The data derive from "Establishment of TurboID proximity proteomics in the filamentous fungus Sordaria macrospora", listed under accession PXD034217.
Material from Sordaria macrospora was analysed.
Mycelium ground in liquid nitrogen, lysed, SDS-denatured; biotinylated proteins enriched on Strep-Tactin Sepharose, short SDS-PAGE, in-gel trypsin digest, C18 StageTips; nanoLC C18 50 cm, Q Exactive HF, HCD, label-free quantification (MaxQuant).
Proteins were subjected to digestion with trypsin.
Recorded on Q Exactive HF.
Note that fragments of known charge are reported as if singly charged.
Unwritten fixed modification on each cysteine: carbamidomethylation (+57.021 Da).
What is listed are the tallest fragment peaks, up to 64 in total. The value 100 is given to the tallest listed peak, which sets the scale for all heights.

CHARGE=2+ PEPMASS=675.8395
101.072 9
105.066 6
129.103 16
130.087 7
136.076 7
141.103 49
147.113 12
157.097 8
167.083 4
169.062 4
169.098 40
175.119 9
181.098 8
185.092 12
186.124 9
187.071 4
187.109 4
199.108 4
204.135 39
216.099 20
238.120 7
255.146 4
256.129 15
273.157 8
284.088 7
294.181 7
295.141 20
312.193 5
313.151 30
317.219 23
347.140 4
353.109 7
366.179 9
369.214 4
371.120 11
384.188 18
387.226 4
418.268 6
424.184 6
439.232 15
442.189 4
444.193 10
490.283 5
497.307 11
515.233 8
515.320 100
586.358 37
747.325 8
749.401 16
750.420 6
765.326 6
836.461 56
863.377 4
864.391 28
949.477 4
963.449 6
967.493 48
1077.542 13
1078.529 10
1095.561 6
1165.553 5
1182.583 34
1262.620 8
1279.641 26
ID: APSQMSYAPTLGK (prob. 99%)
Mass error: -0.4 ppm | Matched intensity: 83% | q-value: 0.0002 | From protein: Translation initiation factor eIF2B subunit beta (SMACR_05527, A0A8S8ZTR9) | Residues: 2-14 | Protein's organism: Sordaria macrospora
Fragment ions: 515.32 y5; 836.46 y8; 141.10 a2; 967.49 y9; 169.10 b2; 204.14 y2; 586.36 y6; 1182.58 y11; 313.15 internal PSQ; 1279.64 y12; 317.22 y3; 216.10 internal SQ; 295.14 internal PSQ-H2O; 384.19 b4; 129.10 y1-H2O; 256.13 b3; 1077.54 y10-H2O; 185.09 internal PS; 147.11 y1; 497.31 y5-H2O; 444.19 internal PSQM; 1078.53 y10-NH3; 186.12 y2-H2O; 101.07 Q immonium; 366.18 b4-H2O; 515.23 b5; 1262.62 y12-NH3; 157.10 internal PS-CO; 181.10 internal PT-H2O; 130.09 y1-NH3; 294.18 internal PTL-H2O; 238.12 b3-H2O; 136.08 Y immonium; 418.27 y4; 1095.56 y10; 765.33 b7; 1165.55 y11-NH3; 312.19 internal PTL; 199.11 internal PT; 187.11 y2-NH3; 369.21 internal PTLG; 167.08 internal PS-H2O; 949.48 y9-H2O; 347.14 internal SQM